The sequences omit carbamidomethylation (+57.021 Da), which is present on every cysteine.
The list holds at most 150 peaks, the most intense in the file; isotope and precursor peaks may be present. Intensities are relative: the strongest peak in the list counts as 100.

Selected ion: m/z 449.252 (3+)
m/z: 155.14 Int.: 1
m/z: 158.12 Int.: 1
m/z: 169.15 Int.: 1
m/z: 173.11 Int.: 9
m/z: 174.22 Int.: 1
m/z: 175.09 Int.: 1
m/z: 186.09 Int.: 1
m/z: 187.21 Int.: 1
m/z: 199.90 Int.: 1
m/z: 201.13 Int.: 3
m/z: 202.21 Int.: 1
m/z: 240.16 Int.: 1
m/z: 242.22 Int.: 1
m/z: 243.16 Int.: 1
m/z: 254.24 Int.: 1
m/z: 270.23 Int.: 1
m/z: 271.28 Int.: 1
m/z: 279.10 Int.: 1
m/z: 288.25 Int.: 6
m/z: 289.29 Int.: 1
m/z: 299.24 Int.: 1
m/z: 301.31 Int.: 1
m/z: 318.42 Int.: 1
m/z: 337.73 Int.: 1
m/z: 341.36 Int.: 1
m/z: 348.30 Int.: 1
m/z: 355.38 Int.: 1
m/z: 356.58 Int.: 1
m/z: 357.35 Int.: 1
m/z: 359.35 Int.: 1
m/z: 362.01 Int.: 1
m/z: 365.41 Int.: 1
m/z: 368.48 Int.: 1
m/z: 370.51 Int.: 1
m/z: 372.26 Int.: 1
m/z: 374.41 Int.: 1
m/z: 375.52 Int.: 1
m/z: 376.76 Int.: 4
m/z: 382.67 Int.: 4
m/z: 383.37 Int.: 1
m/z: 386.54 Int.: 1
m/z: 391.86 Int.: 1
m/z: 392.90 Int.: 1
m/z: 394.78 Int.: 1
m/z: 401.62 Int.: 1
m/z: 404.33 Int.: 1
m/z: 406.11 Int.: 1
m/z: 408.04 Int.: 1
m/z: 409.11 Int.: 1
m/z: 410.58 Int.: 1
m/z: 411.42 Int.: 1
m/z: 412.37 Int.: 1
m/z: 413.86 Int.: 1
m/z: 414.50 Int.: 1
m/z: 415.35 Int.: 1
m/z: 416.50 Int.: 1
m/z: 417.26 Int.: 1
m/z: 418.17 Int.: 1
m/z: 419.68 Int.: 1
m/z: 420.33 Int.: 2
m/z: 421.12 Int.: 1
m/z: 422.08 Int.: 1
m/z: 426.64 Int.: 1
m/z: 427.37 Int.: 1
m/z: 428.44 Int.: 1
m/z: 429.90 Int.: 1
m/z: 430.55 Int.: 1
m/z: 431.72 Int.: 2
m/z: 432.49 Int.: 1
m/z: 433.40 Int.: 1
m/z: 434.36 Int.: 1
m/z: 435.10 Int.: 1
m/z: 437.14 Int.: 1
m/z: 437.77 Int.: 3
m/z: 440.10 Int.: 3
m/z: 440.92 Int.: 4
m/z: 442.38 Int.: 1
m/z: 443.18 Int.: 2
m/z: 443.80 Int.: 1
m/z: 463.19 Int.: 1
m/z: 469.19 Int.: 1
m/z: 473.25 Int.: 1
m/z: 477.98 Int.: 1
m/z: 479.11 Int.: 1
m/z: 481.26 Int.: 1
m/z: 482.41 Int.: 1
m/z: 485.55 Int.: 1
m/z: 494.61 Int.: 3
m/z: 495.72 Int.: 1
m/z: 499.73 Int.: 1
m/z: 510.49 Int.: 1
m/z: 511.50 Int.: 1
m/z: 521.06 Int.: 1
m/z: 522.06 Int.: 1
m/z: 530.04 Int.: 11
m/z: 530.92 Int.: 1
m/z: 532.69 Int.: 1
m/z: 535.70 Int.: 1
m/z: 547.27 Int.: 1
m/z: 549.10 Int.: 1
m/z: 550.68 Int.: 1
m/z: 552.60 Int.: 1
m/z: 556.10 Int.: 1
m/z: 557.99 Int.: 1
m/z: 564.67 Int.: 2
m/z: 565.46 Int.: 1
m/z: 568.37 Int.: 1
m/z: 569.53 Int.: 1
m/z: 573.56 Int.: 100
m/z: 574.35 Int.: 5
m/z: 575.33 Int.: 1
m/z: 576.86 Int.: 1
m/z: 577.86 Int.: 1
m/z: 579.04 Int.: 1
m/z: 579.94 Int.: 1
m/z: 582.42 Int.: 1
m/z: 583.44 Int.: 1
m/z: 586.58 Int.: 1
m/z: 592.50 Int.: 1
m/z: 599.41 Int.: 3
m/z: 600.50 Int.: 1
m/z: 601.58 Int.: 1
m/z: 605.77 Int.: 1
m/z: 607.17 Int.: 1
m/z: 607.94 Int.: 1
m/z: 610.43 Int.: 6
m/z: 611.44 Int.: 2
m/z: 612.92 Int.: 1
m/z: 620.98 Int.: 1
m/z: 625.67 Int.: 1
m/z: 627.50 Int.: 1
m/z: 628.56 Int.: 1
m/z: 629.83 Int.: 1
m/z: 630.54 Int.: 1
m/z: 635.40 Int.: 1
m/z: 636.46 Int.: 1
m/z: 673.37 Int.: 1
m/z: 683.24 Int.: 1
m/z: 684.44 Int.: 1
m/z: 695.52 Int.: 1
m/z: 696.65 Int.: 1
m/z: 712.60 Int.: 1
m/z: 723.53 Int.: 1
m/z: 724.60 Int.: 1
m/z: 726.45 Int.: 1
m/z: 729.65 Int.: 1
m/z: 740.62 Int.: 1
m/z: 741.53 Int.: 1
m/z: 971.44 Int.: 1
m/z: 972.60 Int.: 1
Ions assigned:
y8++: 494.61
y9++ +A: 530.04
y10++ +S: 573.56
y10+++: 382.67
b2+ +SL: 201.13
b3+ +S: 288.25
b6-H2O+: 599.41
a2+: 173.11
b6-H2O+ isotope: 600.50
ID: SLSAEEQKVAKR
Confidence: 90%
Other possibilities: none close
PTMs: none
Elemental formula: C56H100N18O20
Share of listed intensity explained: 63%
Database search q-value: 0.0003
From protein: Penicillin-binding protein 1A/1B (ponA, P39793)
Residues: 623-634
Species: Bacillus subtilis
Observed mass: 1344.734 Da
Stretches of unproven order: S1-L2, E5-R12

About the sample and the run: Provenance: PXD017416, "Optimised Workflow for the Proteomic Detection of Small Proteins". Sample from Bacillus subtilis subsp. subtilis str. 168. The sample: strain: 168 trp+; material: cells (intracellular proteins); extract: Arg-C digest; method: LTQ Orbitrap Elite, CID. MS2 fragmentation method: CID. Fragments were measured at unit resolution, so match them within 0.5 m/z.